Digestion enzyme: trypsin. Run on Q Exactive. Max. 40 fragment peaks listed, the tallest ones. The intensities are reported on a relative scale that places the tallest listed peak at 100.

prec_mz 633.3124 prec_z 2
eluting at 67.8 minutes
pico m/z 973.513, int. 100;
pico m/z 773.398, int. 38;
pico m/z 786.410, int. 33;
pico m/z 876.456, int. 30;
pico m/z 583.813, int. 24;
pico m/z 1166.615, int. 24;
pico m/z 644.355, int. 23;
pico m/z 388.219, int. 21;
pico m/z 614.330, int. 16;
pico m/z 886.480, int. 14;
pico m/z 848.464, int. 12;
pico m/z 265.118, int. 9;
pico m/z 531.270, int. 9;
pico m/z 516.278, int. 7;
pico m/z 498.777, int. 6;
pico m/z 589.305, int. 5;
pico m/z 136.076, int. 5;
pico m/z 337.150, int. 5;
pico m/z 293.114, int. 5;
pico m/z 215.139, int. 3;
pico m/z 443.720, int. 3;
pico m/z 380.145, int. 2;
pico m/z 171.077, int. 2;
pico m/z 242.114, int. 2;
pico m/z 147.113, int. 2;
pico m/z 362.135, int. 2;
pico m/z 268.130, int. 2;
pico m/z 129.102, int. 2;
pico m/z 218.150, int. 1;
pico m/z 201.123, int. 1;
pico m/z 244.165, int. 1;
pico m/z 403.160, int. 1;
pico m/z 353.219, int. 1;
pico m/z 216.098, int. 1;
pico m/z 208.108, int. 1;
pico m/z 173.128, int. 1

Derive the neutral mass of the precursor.
M = (m/z − 1.00728) × 2 = 1264.610 Da.

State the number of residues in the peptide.
A total of 10 residues.

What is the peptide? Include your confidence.
YESLELC[Carbamidomethyl]RPV
Conf.: almost certain, 99%

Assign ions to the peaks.
| m/z | ion |
|---|---|
| 973.513 | y8 |
| 773.398 | y6 |
| 644.355 | y5 |
| 886.480 | y7 |
| 265.118 | a2 |
| 531.270 | y4 |
| 136.076 | imm Y |
| 293.114 | b2 |
| 215.139 | y2 |
| 380.145 | b3 |
| 362.135 | b3-H2O |
| 201.123 | SL internal |
| 173.128 | SL-CO internal |

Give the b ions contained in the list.
b2 and b3.

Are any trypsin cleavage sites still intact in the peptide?
Missed sites: 0.